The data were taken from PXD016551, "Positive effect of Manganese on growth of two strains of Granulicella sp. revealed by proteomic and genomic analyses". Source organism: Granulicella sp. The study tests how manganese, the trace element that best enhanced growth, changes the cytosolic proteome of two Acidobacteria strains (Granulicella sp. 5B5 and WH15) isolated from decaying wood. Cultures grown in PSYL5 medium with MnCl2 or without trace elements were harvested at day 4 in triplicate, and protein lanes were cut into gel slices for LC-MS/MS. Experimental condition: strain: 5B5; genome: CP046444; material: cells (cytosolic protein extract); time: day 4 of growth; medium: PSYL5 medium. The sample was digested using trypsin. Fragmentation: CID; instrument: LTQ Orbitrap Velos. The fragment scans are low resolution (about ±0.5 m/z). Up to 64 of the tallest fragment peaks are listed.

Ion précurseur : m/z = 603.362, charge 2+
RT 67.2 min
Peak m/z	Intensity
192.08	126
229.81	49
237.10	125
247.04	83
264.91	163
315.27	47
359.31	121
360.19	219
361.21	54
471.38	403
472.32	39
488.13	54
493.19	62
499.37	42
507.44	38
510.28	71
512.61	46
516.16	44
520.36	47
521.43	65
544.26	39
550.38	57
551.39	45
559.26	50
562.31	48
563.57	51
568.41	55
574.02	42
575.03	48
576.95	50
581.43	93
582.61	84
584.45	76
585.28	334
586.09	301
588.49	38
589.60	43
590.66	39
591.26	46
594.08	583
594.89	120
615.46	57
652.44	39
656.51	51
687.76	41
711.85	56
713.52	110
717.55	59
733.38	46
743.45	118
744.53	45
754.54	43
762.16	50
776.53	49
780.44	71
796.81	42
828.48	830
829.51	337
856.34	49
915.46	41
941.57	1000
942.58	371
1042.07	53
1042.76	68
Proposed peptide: YTLN[Deamidated]GALLVLK - very high
Mods: deamidation on N4 | Calculated mass: 1204.7067 Da | Intensity explained: 64% | Cleavages seen: 6 of 10 | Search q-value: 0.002
Fragment matches:
a2: 237.10
b2-H2O: 247.04
b2: 264.91
y3: 359.31
b3-H2O: 360.19
b3-H2O 13C: 361.21
y9++: 471.38
b4: 493.19
b5: 550.38
y5-NH3: 568.41
y5: 585.28
p-H2O++: 594.08
y6: 656.51
y7: 713.52
y8: 828.48
y8 13C: 829.51
y9: 941.57
y9 13C: 942.58